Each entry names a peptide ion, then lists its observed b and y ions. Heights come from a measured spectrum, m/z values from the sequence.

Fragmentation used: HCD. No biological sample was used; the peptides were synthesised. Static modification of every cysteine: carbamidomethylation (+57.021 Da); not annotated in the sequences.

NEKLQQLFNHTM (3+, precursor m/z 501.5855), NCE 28
BEGIN PEAKS
150.058 = 17 [y_1]
244.093 = 11 [b_2]
251.106 = 9 [y_2]
307.169 = 11 [b_5^2]
325.142 = 12 [y_5^2]
371.198 = 14 [b_6^2]
381.684 = 9 [y_6^2]
388.165 = 21 [y_3]
427.740 = 7 [b_7^2]
485.272 = 10 [b_4]
502.208 = 75 [y_4]
613.330 = 26 [b_5]
630.332 = 23 [y_10^2]
649.276 = 100 [y_5]
677.349 = 5 [b_11^2]
694.853 = 11 [y_11^2]
741.389 = 30 [b_6]
762.360 = 35 [y_6]
854.473 = 5 [b_7]
890.419 = 5 [y_7]
END PEAKS

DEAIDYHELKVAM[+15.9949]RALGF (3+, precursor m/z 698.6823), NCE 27
BEGIN PEAKS
166.086 = 14 [y_1]
223.108 = 6 [y_2]
245.077 = 92 [b_2]
316.114 = 76 [b_3]
429.198 = 9 [b_4]
440.739 = 3 [y_8^2]
504.787 = 5 [y_9^2]
544.225 = 4 [b_5]
561.329 = 8 [y_10^2]
563.330 = 2 [y_5]
607.788 = 2 [b_10^2]
625.850 = 7 [y_11^2]
657.322 = 7 [b_11^2]
694.379 = 20 [y_12^2]
710.365 = 7 [y_6]
775.911 = 33 [y_13^2]
781.403 = 16 [y_7]
833.424 = 100 [y_14^2]
880.471 = 12 [y_8]
889.967 = 66 [y_15^2]
925.485 = 86 [y_16^2]
936.470 = 5 [b_16^2]
964.980 = 3 [b_17^2]
973.390 = 3 [b_8]
1008.566 = 3 [y_9]
1086.474 = 4 [b_9]
1121.650 = 3 [y_10]
1214.569 = 2 [b_10]
END PEAKS

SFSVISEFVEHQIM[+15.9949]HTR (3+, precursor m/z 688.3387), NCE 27
BEGIN PEAKS
175.119 = 4 [y_1]
207.116 = 87 [y_3^2]
235.108 = 33 [b_2]
276.167 = 3 [y_2]
322.140 = 17 [b_3]
413.226 = 2 [y_3]
421.208 = 8 [b_4]
469.735 = 2 [y_7^2]
534.256 = 2 [y_8^2]
560.261 = 3 [y_4]
583.790 = 3 [y_9^2]
621.324 = 1 [b_6]
657.325 = 11 [y_10^2]
673.345 = 4 [y_5]
721.846 = 11 [y_11^2]
765.362 = 64 [y_12^2]
801.404 = 5 [y_6]
821.904 = 83 [y_13^2]
871.438 = 24 [y_14^2]
894.425 = 2 [b_15^2]
914.954 = 100 [y_15^2]
938.463 = 4 [y_7]
1067.505 = 4 [y_8]
1166.573 = 1 [y_9]
END PEAKS

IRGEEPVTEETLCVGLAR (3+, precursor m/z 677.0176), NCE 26
BEGIN PEAKS
175.119 = 7 [y_1]
246.156 = 13 [y_2]
338.184 = 7 [y_6^2]
341.680 = 27 [b_6^2]
359.240 = 11 [y_3]
391.214 = 2 [b_7^2]
394.726 = 7 [y_7^2]
416.262 = 58 [y_4]
441.738 = 13 [b_8^2]
456.257 = 1 [b_4]
506.259 = 10 [b_9^2]
515.330 = 32 [y_5]
570.780 = 14 [b_10^2]
585.299 = 26 [b_5]
621.304 = 26 [b_11^2]
624.816 = 3 [y_11^2]
675.361 = 100 [y_6]
677.846 = 46 [b_12^2]
682.352 = 7 [b_6]
757.861 = 6 [b_13^2]
781.420 = 52 [b_7]
788.445 = 35 [y_7]
807.396 = 2 [b_14^2]
835.906 = 2 [b_15^2]
882.468 = 18 [b_8]
889.492 = 41 [y_8]
958.481 = 2 [y_17^2]
1011.511 = 19 [b_9]
1018.535 = 25 [y_9]
1140.553 = 13 [b_10]
1147.578 = 9 [y_10]
1241.601 = 9 [b_11]
1248.625 = 9 [y_11]
1354.685 = 6 [b_12]
END PEAKS

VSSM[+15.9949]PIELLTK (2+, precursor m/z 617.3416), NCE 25
BEGIN PEAKS
147.113 = 4 [y_1]
187.108 = 7 [b_2]
248.160 = 1 [y_2]
274.140 = 3 [b_3]
361.245 = 2 [y_3]
407.258 = 5 [y_7^2]
421.175 = 21 [b_4]
474.329 = 3 [y_4]
480.775 = 10 [y_8^2]
524.291 = 6 [y_9^2]
567.807 = 9 [y_10^2]
603.371 = 3 [y_5]
631.312 = 1 [b_6]
716.455 = 3 [y_6]
813.508 = 100 [y_7]
960.543 = 4 [y_8]
1047.575 = 10 [y_9]
1134.608 = 5 [y_10]
END PEAKS